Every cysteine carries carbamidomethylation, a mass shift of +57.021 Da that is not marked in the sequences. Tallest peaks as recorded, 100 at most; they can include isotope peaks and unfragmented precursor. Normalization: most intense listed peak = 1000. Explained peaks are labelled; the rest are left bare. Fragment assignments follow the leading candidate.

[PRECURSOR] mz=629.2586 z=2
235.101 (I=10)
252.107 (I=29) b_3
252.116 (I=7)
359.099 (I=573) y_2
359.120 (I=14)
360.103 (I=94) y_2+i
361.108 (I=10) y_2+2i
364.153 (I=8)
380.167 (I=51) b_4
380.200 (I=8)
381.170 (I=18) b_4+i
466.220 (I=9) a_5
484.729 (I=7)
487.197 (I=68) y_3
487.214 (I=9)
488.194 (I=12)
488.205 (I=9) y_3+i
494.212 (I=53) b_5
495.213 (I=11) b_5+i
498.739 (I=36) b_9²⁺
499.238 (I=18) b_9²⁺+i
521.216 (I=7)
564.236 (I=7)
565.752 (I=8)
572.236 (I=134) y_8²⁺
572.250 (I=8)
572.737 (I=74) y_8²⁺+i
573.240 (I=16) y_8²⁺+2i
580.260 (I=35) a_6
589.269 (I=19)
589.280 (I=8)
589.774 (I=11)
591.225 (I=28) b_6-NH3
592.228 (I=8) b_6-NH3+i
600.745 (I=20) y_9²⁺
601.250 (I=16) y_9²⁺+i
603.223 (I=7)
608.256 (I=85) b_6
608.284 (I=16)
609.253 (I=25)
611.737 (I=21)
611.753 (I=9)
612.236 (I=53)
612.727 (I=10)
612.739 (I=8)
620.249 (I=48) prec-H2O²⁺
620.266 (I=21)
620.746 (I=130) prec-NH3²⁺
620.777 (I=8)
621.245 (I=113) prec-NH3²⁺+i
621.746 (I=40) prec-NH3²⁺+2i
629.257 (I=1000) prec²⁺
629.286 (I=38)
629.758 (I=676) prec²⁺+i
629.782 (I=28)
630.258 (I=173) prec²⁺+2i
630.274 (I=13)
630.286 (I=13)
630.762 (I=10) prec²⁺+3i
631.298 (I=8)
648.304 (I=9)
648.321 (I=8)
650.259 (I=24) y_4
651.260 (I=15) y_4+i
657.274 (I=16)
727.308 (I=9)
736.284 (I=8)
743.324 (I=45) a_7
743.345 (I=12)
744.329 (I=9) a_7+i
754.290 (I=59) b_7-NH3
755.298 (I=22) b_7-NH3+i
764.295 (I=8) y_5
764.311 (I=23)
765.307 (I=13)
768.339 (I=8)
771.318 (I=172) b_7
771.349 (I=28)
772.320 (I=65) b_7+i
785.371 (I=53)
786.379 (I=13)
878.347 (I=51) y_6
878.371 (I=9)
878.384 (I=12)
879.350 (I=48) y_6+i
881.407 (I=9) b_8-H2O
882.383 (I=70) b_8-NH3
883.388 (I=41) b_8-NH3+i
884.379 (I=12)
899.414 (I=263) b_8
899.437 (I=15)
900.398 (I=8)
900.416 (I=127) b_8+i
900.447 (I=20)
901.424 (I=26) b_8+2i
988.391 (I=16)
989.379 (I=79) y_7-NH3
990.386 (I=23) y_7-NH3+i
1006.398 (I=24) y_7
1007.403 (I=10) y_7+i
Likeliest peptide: GGHQNNYKPY(ph) (prob. 99%)
Chemical formula: C52H73N16O19P
Matched intensity: 87%
Source protein: Heterogeneous nuclear ribonucleoprotein A/B (HNRNPAB, Q99729)
Protein positions: 323-332
Taxon: Homo sapiens
Precursor neutral mass: 1256.503 Da
Order not shown by the fragments: none

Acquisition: The sample comes from Homo sapiens. The sample: strain: HEK293T; material: cell lysate; extract: TiO2 phosphopeptide enrichment. Digested with trypsin.